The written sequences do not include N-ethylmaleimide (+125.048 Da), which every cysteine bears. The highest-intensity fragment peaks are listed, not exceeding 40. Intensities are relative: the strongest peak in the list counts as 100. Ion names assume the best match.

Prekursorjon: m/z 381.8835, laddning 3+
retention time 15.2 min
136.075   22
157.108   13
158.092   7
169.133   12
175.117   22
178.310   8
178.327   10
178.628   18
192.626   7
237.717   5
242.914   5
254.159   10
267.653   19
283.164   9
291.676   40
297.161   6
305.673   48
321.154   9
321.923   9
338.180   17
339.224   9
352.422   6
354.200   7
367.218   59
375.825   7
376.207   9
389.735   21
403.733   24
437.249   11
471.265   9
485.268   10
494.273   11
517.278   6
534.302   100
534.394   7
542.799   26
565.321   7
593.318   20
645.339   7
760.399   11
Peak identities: 534.302 y4, 367.218 b3-NH3, 305.673 b5^2, 403.733 b7^2, 136.075 imm(Y), 175.117 y1, 593.318 b5-NH3, 267.653 y4^2, 338.180 y2, 157.108 b2^2, 760.399 y6, 437.249 y3, 494.273 y8^2, 485.268 b8^2, 376.207 precursor-NH3^3, 321.154 y2-NH3, 158.092 y1-NH3, 192.626 b3^2, 645.339 y5-H2O, 354.200 b6^2, 297.161 b5-NH3^2, 517.278 y4-NH3
Hits:
1. RRAPEPVYR 99%
PTMs: none | Chemical formula: C50H82N18O13 | Mass error: -1.9 ppm | Backbone bonds with an ion: 7 of 8 | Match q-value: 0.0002 | Observed mass: 1142.629 Da | Residues the ladder does not order: P4-E5

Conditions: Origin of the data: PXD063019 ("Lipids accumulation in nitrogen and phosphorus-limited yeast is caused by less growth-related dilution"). Species listed for the study: Yarrowia lipolytica and Rhodotorula toruloides. Sample details: strain: IFO0880; material: cells; method: label-free data-dependent acquisition, Orbitrap Fusion Lumos. The digest was prepared with trypsin. Which fragmentation method? HCD.